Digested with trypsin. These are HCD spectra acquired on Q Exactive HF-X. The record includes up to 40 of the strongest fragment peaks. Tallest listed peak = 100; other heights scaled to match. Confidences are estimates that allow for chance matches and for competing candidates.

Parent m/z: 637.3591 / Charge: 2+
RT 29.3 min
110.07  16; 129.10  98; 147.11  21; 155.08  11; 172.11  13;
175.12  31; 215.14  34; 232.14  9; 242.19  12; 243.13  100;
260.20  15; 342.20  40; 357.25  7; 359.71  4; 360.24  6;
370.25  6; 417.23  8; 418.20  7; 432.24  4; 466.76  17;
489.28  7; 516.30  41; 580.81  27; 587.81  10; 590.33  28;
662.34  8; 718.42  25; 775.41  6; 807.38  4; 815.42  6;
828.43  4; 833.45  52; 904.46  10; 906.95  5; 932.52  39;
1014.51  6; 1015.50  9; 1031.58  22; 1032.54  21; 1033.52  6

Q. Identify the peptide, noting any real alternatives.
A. LEVVDKTQVSR [secure]

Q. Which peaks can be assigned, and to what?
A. {"175.12": "y1", "215.14": "a2", "243.13": "b2", "342.20": "b3", "359.71": "y6^2", "417.23": "y7^2", "466.76": "y8^2", "489.28": "y4", "516.30": "y9^2", "580.81": "y10^2", "590.33": "y5", "718.42": "y6", "833.45": "y7", "932.52": "y8", "1031.58": "y9"}

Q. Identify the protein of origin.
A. Lethal(3)malignant brain tumor-like protein 2 (L3mbtl2, P59178), residues 329 to 339.

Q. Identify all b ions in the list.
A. b2 and b3.

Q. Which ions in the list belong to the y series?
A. y1, y4, y5, y6, y7, y8, y9 and y10.

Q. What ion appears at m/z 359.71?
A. The peak at m/z 359.71 is the ion y6^2, which here means the last 6 residues (KTQVSR), charge 2+.